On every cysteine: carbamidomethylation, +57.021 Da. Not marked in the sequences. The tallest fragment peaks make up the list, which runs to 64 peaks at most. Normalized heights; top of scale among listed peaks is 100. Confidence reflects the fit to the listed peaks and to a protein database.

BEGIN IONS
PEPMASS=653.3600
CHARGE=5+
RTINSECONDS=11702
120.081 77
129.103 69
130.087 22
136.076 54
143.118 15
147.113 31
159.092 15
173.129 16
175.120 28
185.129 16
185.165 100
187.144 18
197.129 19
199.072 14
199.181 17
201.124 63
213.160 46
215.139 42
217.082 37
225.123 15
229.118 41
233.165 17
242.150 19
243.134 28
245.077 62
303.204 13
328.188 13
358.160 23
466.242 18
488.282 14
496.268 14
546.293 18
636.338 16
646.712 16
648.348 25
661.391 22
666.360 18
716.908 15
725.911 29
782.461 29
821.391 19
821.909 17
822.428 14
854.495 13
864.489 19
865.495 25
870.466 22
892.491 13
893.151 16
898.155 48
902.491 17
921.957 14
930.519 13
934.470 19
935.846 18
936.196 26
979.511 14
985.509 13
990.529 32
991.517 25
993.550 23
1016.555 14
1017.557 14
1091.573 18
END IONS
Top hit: VLDELTLARADLEMQIESLKEELAYLKK isolated at M+1
Conf.: very likely
Calculated monoisotopic mass: 3260.7578 Da; Bonds covered: 10 of 27; Taxon: Homo sapiens; Observed mass: 3261.764 Da (M+1 peak); Residues whose order the peaks leave open: V1-L2, L7-Q15, S18-K20, E21-K27
Fragment annotation: y1-H2O at 129.103, y1-NH3 at 130.087, imm. Y at 136.076, y1 at 147.113, a2 at 185.165, b2 at 213.160, b3 at 328.188, internal LDE at 358.160, y8-H2O 2+ at 488.282, y11 2+ at 661.391, y12-H2O 2+ at 716.908, y12 2+ at 725.911, y13 2+ at 782.461, y22 3+ at 864.489, y23 3+ at 898.155, y24 3+ at 935.846, y8 at 993.550

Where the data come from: The sample originates from Homo sapiens. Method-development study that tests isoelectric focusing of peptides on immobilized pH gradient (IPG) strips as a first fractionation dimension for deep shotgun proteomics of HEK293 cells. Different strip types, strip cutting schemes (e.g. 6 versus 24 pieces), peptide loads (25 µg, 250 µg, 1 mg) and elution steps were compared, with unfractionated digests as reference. HEK293 protein digest; peptides focused on 7 cm IPG strips (pH 3-10 linear or other gradients), strips cut into pieces, peptides eluted and analysed by LC-MS/MS on a Q Exactive. Recorded for this sample: run type: fraction series; strain: HEK293; material: cells; dose: 250 µg peptide; fraction: 03. Proteolysis: trypsin. Spectra were acquired by HCD fragmentation.